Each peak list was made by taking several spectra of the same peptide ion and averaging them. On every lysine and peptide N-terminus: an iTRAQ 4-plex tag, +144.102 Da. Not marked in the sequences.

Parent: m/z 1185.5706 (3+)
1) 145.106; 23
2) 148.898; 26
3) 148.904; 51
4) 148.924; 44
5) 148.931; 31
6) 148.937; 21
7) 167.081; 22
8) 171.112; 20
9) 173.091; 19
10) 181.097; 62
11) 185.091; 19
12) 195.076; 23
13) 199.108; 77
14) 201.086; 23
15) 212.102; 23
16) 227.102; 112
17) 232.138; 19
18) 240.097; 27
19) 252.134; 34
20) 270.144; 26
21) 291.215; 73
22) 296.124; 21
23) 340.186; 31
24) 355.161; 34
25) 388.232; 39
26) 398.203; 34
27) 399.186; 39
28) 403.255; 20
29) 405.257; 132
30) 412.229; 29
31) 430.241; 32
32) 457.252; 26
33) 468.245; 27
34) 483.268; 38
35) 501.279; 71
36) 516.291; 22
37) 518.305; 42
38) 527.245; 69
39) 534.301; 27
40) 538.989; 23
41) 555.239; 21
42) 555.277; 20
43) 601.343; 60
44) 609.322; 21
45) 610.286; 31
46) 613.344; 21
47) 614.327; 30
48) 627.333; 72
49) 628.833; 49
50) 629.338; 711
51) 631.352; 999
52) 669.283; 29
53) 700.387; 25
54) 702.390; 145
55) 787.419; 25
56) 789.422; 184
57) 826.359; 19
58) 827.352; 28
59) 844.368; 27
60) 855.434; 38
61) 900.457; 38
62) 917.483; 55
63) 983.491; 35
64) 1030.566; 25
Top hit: SPTAQPEQAENSAPTAEQTESPELQSAPENK
Chance of being right: 0.99
Intensity explained: 85% | Bond coverage: 15 of 30
Annotated peaks:
631.352	y4
629.338	b5
789.422	y6
702.390	y5
405.257	y2
227.102	internal-PE
199.108	internal-PT
291.215	y1
501.279	b4
527.245	internal-PTAEQ
181.097	internal-PT-H2O
601.343	a5
917.483	y7
628.833	y10²⁺
388.232	y2-NH3
399.186	internal-PTAE
855.434	b7
483.268	b4-H2O
900.457	y7-NH3
983.491	b8
398.203	internal-PTAQ
252.134	internal-PTA-H2O
355.161	internal-QPE
430.241	b3
340.186	internal-PEL
614.327	y4-NH3
412.229	b3-H2O
669.283	internal-PEQAEN
534.301	y3
468.245	internal-PELQ
270.144	internal-PTA
1030.566	y8
201.086	internal-AE
145.106	whole tag
516.291	y3-H2O
167.081	internal-SP-H2O
555.239	internal-PEQAE
613.344	y4-H2O
555.277	internal-PELQS
171.112	internal-PT-CO
232.138	b1
173.091	internal-TA
185.091	internal-SP

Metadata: Species: Plasmodium falciparum. Fragmentation mode: HCD.